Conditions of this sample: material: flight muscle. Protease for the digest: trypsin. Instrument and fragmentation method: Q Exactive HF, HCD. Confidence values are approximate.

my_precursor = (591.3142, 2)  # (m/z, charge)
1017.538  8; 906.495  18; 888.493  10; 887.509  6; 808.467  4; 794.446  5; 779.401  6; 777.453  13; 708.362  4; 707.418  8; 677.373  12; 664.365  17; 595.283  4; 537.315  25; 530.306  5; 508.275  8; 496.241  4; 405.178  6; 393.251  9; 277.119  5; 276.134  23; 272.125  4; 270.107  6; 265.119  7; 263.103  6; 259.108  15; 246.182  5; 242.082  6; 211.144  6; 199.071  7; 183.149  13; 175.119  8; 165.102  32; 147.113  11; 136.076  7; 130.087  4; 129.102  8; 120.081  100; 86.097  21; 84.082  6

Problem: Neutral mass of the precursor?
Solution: With 1.00728 as the proton mass, (m/z − 1.00728) × 2 = 1180.614 Da.

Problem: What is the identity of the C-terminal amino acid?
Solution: K, that is, lysine.

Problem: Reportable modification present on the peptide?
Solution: No modification to report.

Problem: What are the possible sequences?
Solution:
1. FQELGVDFVK | high

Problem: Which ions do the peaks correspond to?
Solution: y1 147.113, y2 246.182, y3 393.251, y4 508.275, y6 664.365, y7 777.453, y8 906.495, b2 276.134, b3 405.178, y1-H2O 129.102, y1-NH3 130.087, y8-H2O 888.493, y9-NH3 1017.538, b2-NH3 259.108, int DF 263.103, int GVD 272.125, immonium K-NH3 84.082, immonium L/I 86.097, immonium F 120.081

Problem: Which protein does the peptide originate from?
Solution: Lactoylglutathione lyase (Glo1, A1Z6X6), residues 138 to 147.